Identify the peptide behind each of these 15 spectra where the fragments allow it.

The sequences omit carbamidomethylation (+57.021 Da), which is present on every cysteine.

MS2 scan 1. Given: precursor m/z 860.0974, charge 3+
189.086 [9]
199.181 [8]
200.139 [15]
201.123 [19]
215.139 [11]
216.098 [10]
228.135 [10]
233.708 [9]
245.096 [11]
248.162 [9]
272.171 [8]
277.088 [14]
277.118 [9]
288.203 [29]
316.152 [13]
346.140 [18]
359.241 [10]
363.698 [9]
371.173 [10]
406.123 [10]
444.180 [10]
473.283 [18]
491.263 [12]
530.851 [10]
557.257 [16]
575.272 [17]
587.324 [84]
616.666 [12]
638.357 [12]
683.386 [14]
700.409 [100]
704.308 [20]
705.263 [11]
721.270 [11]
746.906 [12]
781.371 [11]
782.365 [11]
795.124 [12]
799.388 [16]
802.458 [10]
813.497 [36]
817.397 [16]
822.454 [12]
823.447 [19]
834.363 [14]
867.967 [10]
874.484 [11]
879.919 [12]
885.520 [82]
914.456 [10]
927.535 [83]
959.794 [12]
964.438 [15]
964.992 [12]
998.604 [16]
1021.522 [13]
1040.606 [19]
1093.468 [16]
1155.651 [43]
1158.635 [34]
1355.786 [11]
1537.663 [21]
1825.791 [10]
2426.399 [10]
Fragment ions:
ion	m/z
b2+	189.09
internal IN-CO	200.14
internal SL	201.12
internal TL	215.14
internal IN	228.14
internal M[+15.9949]E	277.09
y2+	288.20
internal SLD	316.15
y3+	359.24
internal M[+15.9949]EE	406.12
b5-H2O+	444.18
y4+	473.28
b6-H2O+	557.26
b6+	575.27
y5+	587.32
y6-NH3+	683.39
y6+	700.41
b7+	704.31
b8-H2O+	799.39
y7+	813.50
b8+	817.40
y8+	927.54
b9+	964.44
y9+	1040.61
b10+	1093.47
y10+	1155.65
y12+	1355.79
b14+	1537.66
Call: TSGDTLELM[+15.9949]EESLDINLLNNAIR at M+1
Assignment confidence: almost certain
PTMs: oxidation on M9
Calculated monoisotopic mass: 2576.2640 Da
Bonds covered: 16 of 22
Taxon: Homo sapiens

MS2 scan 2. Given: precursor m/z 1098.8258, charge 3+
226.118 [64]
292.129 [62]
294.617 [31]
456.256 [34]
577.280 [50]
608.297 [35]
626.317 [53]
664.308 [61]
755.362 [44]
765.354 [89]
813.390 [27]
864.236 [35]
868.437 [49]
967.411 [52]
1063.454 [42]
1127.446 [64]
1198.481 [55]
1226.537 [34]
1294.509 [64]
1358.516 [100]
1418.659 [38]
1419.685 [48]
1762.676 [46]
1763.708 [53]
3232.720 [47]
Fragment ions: none
Call: unassigned

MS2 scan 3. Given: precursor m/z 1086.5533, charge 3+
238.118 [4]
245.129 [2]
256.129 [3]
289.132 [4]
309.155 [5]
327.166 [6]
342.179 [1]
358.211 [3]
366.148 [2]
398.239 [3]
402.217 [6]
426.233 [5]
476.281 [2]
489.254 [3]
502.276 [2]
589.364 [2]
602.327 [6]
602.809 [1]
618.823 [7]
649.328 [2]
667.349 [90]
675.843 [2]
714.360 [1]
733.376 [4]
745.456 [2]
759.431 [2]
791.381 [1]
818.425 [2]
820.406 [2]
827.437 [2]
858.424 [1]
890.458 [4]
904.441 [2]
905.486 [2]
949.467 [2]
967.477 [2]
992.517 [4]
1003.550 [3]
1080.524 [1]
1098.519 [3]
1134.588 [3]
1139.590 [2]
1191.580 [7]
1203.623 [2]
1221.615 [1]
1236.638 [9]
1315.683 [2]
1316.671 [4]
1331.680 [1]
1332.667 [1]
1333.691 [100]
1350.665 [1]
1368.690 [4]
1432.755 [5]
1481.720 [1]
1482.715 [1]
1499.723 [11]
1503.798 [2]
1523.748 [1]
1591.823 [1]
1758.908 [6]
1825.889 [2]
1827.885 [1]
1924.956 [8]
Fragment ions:
ion	m/z
internal PAS-H2O	238.12
internal ML	245.13
internal PAS	256.13
b2+	289.13
internal PASA	327.17
internal PPF	342.18
internal PLF	358.21
internal MSF	366.15
b3+	402.22
internal PASAV	426.23
y4+	476.28
internal PLFM	489.25
b8++	502.28
y5+	589.36
y11++	618.82
y12++	667.35
b11-H2O++	675.84
internal PLFMLM	733.38
y7+	745.46
b7+	890.46
b16-H2O++	904.44
y8+	905.49
y9+	992.52
b8+	1003.55
b9+	1134.59
y10+	1139.59
b10+	1221.62
y11+	1236.64
y12-H2O+	1315.68
y12-NH3+	1316.67
y12+	1333.69
b11-H2O+	1350.67
b11+	1368.69
y13+	1432.76
b12-H2O+	1481.72
b12-NH3+	1482.72
b12+	1499.72
y14+	1503.80
y17+	1758.91
b16+	1825.89
b17+	1924.96
Call: CKIPLFMLMSFMPASAVPPFSCGVISTLR
Assignment confidence: almost certain
PTMs: only the fixed ones
Calculated monoisotopic mass: 3256.6343 Da
Bonds covered: 18 of 28
Taxon: Homo sapiens

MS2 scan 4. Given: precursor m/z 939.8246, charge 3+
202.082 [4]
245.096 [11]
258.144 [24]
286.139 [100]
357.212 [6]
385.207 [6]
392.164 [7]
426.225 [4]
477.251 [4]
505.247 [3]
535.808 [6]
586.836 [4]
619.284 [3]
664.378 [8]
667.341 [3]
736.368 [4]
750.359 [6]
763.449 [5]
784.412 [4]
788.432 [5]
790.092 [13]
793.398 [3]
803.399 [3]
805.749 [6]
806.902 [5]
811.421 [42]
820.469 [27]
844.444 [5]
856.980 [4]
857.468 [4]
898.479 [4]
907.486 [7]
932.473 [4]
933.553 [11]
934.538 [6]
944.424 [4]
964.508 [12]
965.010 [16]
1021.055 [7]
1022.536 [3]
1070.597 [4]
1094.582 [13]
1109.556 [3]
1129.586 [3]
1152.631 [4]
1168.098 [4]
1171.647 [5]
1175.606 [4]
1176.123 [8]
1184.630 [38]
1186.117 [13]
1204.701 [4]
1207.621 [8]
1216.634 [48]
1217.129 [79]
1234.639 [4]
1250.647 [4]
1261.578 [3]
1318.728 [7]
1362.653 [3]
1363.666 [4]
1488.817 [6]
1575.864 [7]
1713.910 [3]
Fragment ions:
ion	m/z
internal PM[+15.9949]	245.10
a3+	258.14
b3+	286.14
a4+	357.21
b4+	385.21
internal PM[+15.9949]F	392.16
internal PM[+15.9949]FI	505.25
y10++	535.81
internal PM[+15.9949]FIN	619.28
y6+	664.38
y7+	763.45
y15++	788.43
y8+	820.47
y23+++	844.44
y16++	856.98
y16++ M+1	857.47
y17-H2O++	898.48
y17++	907.49
y9+	933.55
y18++	964.51
y18++ M+1	965.01
y19++	1021.06
y10+	1070.60
y20++	1094.58
y21++	1168.10
y11+	1171.65
y22-CH4SO++	1184.63
y22-H2O++	1207.62
y22++	1216.63
y22++ M+1	1217.13
y12+	1318.73
y14+	1488.82
y15+	1575.86
Call: DGLVPM[+15.9949]FINTHSGLFTHLGVFTLGAR at M+1
Assignment confidence: almost certain
PTMs: oxidation on M6
Calculated monoisotopic mass: 2815.4480 Da
Bonds covered: 17 of 25
Taxon: Homo sapiens

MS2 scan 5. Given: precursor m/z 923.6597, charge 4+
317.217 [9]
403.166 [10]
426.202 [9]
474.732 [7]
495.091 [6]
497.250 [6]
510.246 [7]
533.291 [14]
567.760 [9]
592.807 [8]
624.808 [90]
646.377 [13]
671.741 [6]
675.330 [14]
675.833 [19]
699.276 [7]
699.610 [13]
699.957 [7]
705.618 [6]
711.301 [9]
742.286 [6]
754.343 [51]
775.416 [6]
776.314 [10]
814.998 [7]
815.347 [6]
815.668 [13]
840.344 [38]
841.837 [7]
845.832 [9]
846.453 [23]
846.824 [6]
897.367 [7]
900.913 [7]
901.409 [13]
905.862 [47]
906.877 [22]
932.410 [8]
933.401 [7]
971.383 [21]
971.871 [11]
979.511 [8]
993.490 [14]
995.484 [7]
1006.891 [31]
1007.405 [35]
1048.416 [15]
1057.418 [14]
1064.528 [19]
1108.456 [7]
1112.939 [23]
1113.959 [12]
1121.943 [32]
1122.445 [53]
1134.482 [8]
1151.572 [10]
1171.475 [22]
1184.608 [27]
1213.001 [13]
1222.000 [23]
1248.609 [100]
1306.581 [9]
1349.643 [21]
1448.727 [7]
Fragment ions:
ion	m/z
y3+	317.22
internal PSAM[+15.9949]	403.17
b9++	426.20
b10++	474.73
y9++	497.25
b11++	510.25
y5+	533.29
b12++	567.76
y12-CH4SO++	592.81
y12++	624.81
y6+	646.38
y13++	675.33
y13++ M+1	675.83
b15++	711.30
b8+	754.34
y7+	775.42
b24+++	815.00
b17++	840.34
y8+	846.45
b18++	905.86
b19++	971.38
b19++ M+1	971.87
y9+	993.49
b20++	1006.89
b20++ M+1	1007.41
b21-H2O++	1048.42
b21++	1057.42
y10+	1064.53
b22-H2O++	1112.94
b22++	1121.94
b22++ M+1	1122.45
y11+	1151.57
b23++	1171.48
y12-CH4SO+	1184.61
b24-H2O++	1213.00
b24++	1222.00
y12+	1248.61
b14+	1306.58
y13+	1349.64
y14+	1448.73
Call: KGADHSSAPPADGDDEEMMATEVTPSAM[+15.9949]AELTDLGK at M+1
Assignment confidence: almost certain
PTMs: oxidation on M28
Calculated monoisotopic mass: 3689.6019 Da
Bonds covered: 23 of 35
Taxon: Homo sapiens

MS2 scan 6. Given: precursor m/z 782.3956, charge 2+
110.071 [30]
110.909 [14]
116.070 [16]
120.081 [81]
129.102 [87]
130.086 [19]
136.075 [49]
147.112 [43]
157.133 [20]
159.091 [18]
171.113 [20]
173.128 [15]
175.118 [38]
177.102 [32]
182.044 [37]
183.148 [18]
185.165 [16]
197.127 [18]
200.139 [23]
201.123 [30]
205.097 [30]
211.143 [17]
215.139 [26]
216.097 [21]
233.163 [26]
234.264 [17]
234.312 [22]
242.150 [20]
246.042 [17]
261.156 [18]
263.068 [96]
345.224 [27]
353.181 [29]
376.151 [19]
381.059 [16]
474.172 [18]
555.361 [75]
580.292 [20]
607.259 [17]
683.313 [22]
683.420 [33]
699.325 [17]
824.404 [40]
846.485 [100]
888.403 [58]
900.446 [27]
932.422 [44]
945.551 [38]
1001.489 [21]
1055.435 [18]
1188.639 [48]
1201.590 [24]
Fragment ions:
ion	m/z
immonium Y	136.08
y1+	175.12
b2+	263.07
y3+	345.22
b3+	376.15
y5+	555.36
y6+	683.42
y7+	846.49
y8+	945.55
y10+	1188.64
Call: DM[+15.9949]LDQVYQPLAVR
Assignment confidence: almost certain
PTMs: oxidation on M2
Calculated monoisotopic mass: 1562.7763 Da
Bonds covered: 8 of 12
Taxon: Homo sapiens

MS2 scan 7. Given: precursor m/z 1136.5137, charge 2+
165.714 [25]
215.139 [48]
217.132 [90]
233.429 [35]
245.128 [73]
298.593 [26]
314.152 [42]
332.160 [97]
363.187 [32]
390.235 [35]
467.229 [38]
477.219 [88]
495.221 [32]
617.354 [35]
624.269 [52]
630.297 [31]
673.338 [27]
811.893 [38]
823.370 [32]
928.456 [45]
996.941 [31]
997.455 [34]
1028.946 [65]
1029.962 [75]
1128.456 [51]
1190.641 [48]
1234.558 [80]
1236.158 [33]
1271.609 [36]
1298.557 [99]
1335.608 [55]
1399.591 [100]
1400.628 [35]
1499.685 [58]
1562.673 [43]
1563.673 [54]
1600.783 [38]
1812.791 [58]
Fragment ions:
ion	m/z
b2+	215.14
internal PFS-H2O	314.15
internal PFS	332.16
y3+	363.19
internal PFSY	495.22
y5+	624.27
y17-CH4SO++	996.94
y17-CH4SO++ M+1	997.46
y17++	1028.95
y9+	1128.46
y11-CH4SO+	1234.56
y11+	1298.56
y12-CH4SO+	1335.61
y12+	1399.59
y13+	1562.67
y13+ M+1	1563.67
Call: ITPFSYYTGIM[+15.9949]EDIM[+15.9949]NSEK at M+1
Assignment confidence: almost certain
PTMs: oxidation on M11 and oxidation on M15
Calculated monoisotopic mass: 2270.0123 Da
Bonds covered: 7 of 18
Taxon: Homo sapiens

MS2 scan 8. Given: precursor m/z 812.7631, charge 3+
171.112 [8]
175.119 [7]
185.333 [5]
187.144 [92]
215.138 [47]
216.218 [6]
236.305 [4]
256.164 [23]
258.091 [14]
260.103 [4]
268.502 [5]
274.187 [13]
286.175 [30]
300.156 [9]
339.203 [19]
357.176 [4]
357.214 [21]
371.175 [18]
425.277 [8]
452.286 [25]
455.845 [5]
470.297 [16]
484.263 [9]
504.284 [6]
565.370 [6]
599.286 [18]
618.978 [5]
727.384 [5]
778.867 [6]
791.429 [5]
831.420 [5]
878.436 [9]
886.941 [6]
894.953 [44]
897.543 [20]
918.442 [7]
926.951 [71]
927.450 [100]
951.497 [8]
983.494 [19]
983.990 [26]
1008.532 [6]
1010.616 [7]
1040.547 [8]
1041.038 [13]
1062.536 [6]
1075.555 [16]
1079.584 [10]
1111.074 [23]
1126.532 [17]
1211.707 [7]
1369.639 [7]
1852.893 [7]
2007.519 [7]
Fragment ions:
ion	m/z
y1+	175.12
a2+	187.14
b2+	215.14
internal IAA	256.16
internal PC	258.09
y2+	274.19
b3+	286.18
b4-H2O+	339.20
b4+	357.21
internal LPC	371.18
b5-H2O+	452.29
b5+	470.30
internal LLPC	484.26
y4+	504.28
b6-H2O+	565.37
internal PCLLD	599.29
internal PCLLDK	727.38
y7+	791.43
y15++	878.44
y16-CH4SO++	894.95
y16-NH3++	918.44
y16++	926.95
y16++ M+1	927.45
y17-CH4SO++	951.50
y17++	983.49
y17++ M+1	983.99
y10-CH4SO+	1062.54
y19++	1075.56
y20++	1111.07
y10+	1126.53
y12+	1369.64
y16+	1852.89
Call: TIAALLPCLLDKGMM[+15.9949]STVTEVR at M+1
Assignment confidence: more likely than not
Other contenders: TIAALLPCLLDKGM[+15.9949]MSTVTEVR at M+1 (less likely)
The doubt is over which residue is modified.
Taxon: Homo sapiens

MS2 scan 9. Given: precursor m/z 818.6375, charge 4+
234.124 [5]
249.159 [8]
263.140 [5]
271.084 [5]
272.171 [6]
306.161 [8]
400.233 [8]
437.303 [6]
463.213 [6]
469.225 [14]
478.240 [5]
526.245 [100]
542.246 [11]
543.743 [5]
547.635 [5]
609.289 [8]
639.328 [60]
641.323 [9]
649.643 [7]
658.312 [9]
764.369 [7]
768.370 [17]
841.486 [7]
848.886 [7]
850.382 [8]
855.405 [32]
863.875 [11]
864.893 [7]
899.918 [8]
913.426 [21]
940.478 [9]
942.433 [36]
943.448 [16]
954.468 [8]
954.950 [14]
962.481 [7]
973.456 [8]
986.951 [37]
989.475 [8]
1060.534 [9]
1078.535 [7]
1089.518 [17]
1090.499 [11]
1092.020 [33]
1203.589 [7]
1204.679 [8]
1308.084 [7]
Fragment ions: none
Call: unknown

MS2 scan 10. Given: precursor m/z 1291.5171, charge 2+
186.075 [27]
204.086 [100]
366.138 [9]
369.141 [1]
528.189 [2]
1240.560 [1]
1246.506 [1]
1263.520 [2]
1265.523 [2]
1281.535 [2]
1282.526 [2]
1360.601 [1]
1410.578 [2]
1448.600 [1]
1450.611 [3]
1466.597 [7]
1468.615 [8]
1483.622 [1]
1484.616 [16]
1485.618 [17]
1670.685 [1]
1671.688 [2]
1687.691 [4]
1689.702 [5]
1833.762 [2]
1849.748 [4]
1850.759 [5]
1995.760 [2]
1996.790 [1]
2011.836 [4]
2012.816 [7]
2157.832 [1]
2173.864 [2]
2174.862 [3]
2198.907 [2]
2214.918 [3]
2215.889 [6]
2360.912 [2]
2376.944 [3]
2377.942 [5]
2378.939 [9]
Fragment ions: none
Call: unknown

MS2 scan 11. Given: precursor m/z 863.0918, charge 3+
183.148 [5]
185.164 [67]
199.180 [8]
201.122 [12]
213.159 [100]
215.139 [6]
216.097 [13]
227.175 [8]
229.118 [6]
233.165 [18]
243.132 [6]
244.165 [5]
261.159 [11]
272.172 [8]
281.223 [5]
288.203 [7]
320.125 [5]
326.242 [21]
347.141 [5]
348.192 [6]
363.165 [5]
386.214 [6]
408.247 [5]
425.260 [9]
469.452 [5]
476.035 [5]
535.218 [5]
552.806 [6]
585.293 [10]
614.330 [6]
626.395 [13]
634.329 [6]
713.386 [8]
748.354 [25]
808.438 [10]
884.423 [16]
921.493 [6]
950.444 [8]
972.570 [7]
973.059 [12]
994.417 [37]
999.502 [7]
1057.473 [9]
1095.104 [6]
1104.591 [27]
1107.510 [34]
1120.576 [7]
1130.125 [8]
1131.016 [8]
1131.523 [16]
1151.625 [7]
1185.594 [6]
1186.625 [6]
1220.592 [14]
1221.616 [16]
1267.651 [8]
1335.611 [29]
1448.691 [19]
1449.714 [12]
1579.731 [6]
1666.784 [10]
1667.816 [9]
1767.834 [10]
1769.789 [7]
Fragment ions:
ion	m/z
a2+	185.16
internal LL-CO	199.18
internal LD-CO	201.12
b2+	213.16
internal SQ	216.10
internal LL	227.18
internal LD	229.12
internal LF-CO	233.17
internal LF	261.16
y2+	288.20
internal MTS	320.13
b3+	326.24
internal SQM	347.14
internal LFS	348.19
internal FSQ	363.17
y3+	425.26
y4+	585.29
y5+	748.35
y14++	884.42
y7+	994.42
y17++	1057.47
y8+	1107.51
b10-H2O+	1120.58
y18++	1131.02
y18++ M+1	1131.52
y9+	1220.59
y9+ M+1	1221.62
y10+	1335.61
y11+	1448.69
y11+ M+1	1449.71
y12+	1579.73
y13+	1666.78
y14+	1767.83
Call: VLLFSQMTSMLDILMDYCHLR at M+1
Assignment confidence: almost certain
PTMs: only the fixed ones
Calculated monoisotopic mass: 2585.2514 Da
Bonds covered: 15 of 20
Taxon: Homo sapiens

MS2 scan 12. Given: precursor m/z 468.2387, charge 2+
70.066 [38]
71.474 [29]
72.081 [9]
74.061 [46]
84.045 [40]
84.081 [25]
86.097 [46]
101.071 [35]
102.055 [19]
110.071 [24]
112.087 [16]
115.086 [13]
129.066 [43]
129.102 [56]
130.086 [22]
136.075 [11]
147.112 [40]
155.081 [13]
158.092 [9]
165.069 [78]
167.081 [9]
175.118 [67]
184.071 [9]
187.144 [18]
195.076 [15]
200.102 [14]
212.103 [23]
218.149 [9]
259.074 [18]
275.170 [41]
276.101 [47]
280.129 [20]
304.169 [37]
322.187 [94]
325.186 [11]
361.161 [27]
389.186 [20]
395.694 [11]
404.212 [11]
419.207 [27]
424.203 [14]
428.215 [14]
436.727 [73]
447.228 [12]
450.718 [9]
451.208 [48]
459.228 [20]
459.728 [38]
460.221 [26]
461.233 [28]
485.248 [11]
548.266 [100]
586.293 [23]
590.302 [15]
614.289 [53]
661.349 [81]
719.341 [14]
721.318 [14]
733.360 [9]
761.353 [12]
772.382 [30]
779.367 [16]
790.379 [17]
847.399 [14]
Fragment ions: none
Call: no peptide assigned

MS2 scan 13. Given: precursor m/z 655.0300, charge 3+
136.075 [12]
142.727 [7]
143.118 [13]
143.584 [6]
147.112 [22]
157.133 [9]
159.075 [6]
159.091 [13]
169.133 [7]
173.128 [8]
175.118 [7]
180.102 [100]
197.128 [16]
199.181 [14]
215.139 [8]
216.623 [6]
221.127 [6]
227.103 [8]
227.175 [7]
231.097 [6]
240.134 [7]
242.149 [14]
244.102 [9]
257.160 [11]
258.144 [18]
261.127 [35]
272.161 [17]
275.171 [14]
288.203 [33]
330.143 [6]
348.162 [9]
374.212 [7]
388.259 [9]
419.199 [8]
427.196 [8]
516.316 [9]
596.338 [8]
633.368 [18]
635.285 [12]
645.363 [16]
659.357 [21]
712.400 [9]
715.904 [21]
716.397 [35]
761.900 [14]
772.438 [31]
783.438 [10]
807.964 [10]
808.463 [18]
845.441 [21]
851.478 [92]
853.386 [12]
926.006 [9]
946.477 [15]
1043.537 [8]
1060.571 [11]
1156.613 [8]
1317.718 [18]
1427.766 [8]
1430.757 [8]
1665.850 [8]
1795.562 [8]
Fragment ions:
ion	m/z
y1+	147.11
b2-CH4SO+	197.13
y2-H2O+	257.16
y2-NH3+	258.14
b2+	261.13
internal SAL	272.16
y2+	275.17
b3-H2O+	330.14
b3+	348.16
y3+	388.26
b4+	419.20
precursor-CH4SO+++	633.37
b6+	645.36
y12++	659.36
y13++	715.90
y13++ M+1	716.40
y14++	772.44
y15++	807.96
y15++ M+1	808.46
y16++	851.48
y9-NH3+	1043.54
y9+	1060.57
y10-NH3+	1156.61
y12+	1317.72
Call: LM[+15.9949]SALLSGLTDRNSVIQK at M+1
Assignment confidence: almost certain
PTMs: oxidation on M2
Calculated monoisotopic mass: 1961.0616 Da
Bonds covered: 9 of 17
Taxon: Homo sapiens

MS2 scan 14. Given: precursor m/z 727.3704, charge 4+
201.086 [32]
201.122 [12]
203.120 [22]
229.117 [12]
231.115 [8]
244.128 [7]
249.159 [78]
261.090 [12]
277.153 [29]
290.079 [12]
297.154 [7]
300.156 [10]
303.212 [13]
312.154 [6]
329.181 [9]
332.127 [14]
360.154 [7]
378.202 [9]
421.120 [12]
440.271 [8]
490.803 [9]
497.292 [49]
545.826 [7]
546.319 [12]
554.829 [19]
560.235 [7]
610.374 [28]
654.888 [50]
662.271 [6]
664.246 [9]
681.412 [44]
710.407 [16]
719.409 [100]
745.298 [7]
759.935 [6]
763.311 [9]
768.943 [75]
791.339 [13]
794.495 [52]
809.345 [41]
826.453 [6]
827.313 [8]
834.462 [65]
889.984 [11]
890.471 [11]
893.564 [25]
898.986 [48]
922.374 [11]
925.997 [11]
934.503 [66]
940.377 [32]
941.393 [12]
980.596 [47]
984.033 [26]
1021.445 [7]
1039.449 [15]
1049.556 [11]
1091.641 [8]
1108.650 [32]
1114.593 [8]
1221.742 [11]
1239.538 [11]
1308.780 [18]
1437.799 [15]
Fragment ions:
ion	m/z
internal AE	201.09
internal SL	201.12
internal MV-CO	203.12
internal VE	229.12
internal MV	231.12
internal TAA	244.13
internal EM	261.09
b2+	277.15
internal CE	290.08
internal VAE	300.16
y2+	303.21
internal SLQ	329.18
internal AEM	332.13
internal EMV	360.15
b3+	378.20
internal CEM	421.12
y3+	440.27
y9++	490.80
y4+	497.29
y10-H2O++	545.83
y10-NH3++	546.32
y10++	554.83
y5+	610.37
y12++	654.89
y6+	681.41
y13-H2O++	710.41
y13++	719.41
y14-H2O++	759.94
y14++	768.94
b7-H2O+	791.34
y7+	794.50
b7+	809.35
y15++	834.46
y16-H2O++	889.98
y16-NH3++	890.47
y8+	893.56
y16++	898.99
b8-H2O+	922.37
y17-NH3++	926.00
y17++	934.50
b8+	940.38
b8+ M+1	941.39
y9+	980.60
y18++	984.03
b9-H2O+	1021.45
b9+	1039.45
y19++	1049.56
y10+	1108.65
y11+	1221.74
b11+	1239.54
y12+	1308.78
y13+	1437.80
Call: YITAACEMVAEMVESLQSVLALGHKR
Assignment confidence: almost certain
PTMs: only the fixed ones
Calculated monoisotopic mass: 2905.4500 Da
Bonds covered: 20 of 25
Taxon: Homo sapiens

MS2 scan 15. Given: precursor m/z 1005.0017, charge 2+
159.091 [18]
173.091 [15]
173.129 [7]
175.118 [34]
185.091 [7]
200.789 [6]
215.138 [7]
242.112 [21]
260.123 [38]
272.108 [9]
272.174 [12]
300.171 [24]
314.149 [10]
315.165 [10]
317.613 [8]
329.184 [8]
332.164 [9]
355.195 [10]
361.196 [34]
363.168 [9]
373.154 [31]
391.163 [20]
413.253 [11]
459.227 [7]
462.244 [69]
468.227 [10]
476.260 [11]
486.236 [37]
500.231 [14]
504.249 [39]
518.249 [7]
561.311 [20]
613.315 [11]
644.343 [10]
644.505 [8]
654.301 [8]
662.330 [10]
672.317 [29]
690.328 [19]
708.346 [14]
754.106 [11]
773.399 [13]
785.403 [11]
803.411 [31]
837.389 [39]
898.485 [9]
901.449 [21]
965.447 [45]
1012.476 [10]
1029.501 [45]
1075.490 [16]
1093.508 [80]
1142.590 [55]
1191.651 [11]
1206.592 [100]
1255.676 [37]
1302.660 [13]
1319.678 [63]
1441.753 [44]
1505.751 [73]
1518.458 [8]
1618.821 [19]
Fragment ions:
ion	m/z
immonium W	159.09
b2+	173.09
y1+	175.12
b3-H2O+	242.11
b3+	260.12
internal LW-CO	272.17
internal LW	300.17
internal SML-H2O	314.15
internal SML	332.16
y2+	361.20
a4+	363.17
b4-H2O+	373.15
b4+	391.16
internal LWL	413.25
y3+	462.24
a5+	476.26
b5-H2O+	486.24
b5+	504.25
internal SMLW	518.25
y4+	561.31
y5-CH4SO+	644.34
a6+	662.33
b6-H2O+	672.32
b6+	690.33
y5+	708.35
y6-CH4SO+	773.40
b7-H2O+	785.40
b7+	803.41
y6+	837.39
b8-H2O+	898.49
y7-CH4SO+	901.45
y7+	965.45
y8-CH4SO+	1029.50
y8-H2O+	1075.49
y8+	1093.51
y9-CH4SO+	1142.59
y9+	1206.59
y10-CH4SO+	1255.68
y10-NH3+	1302.66
y10+	1319.68
y11-CH4SO+	1441.75
y11+	1505.75
y12+	1618.82
Call: TASMLWLLQQEM[+15.9949]VTWR
Assignment confidence: almost certain
PTMs: oxidation on M12
Calculated monoisotopic mass: 2007.9910 Da
Bonds covered: 14 of 15
Taxon: Homo sapiens

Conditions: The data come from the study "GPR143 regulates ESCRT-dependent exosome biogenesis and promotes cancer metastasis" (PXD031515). Species of origin: Homo sapiens. Instrument: Q Exactive.